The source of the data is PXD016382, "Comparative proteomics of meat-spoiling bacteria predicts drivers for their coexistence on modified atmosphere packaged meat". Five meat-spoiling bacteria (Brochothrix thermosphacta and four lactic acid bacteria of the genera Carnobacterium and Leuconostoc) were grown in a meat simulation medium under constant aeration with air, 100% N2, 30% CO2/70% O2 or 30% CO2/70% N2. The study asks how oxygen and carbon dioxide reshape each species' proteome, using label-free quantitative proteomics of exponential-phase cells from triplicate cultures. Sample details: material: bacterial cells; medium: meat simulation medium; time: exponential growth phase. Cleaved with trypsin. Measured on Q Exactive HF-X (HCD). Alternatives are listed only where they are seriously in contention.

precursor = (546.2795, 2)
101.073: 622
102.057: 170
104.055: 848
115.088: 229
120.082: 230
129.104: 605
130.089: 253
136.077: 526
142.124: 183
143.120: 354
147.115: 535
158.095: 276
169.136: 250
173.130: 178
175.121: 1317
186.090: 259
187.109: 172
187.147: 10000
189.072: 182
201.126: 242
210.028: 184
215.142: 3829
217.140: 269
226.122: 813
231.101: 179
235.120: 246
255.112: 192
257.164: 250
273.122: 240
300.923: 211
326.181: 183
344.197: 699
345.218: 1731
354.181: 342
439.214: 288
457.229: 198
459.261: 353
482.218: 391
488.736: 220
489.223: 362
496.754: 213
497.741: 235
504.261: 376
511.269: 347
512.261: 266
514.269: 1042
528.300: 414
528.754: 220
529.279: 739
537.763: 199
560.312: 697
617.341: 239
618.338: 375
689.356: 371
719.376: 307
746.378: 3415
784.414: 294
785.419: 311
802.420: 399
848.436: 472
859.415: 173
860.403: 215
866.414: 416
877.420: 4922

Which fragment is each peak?
147.115 y1, 345.218 y3, 459.261 y4, 560.312 y5, 689.356 y6, 746.378 y7, 877.420 y8, 439.214 y8 2+, 215.142 b2, 129.104 y1-H2O, 130.089 y1-NH3, 859.415 y8-H2O, 187.147 a2, 537.763 precursor-NH3 2+, 189.072 internal-MG, 231.101 internal-ET, 102.057 immonium E, 104.055 immonium M

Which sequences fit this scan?
TLMGETNPTK
Confidence in the match: 99%

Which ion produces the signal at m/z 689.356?
m/z 689.356: y6, the last 6 residues (ETNPTK), charge 1+.